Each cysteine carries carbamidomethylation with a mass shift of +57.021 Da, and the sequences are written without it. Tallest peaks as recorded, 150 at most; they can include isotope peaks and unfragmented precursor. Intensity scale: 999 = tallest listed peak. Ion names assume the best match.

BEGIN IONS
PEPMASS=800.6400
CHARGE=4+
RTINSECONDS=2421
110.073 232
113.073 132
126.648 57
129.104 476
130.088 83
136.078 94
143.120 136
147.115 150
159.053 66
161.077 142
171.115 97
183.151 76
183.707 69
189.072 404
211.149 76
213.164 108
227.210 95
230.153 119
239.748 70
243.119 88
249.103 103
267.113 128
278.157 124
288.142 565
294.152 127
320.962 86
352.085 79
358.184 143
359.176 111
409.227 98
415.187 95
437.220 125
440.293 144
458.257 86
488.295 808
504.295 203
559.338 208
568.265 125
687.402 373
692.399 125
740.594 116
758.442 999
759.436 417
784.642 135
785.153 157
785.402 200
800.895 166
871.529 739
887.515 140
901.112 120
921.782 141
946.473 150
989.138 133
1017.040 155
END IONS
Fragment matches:
ion	m/z
immonium H	110.073
y1-18	129.104
y1-17	130.088
a2	143.120
y1	147.115
b2	171.115
y2	278.157
a4	409.227
b4	437.220
y4	488.295
y5	559.338
b5	568.265
y6	687.402
y7	758.442
precursor-64^4	784.642
y8	871.529
y24^3	921.782
y18^2	1017.040
Call: AVEHMFEGEHGSKDEWRGM[Oxidation]VLAQAPIMK (prob. 0.90)
PTMs: oxidation on M19
Elemental formula: C139H215N39O42S3
Share of listed intensity explained: 50%
Precursor neutral mass: 3198.531 Da
Residues the ladder does not order: A1-V2, E3-H4, F6-H10, G11-V20, P25-I26

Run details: The analysed material came from Homo sapiens. Proteolysis was carried out with trypsin. Fragmentation used: HCD.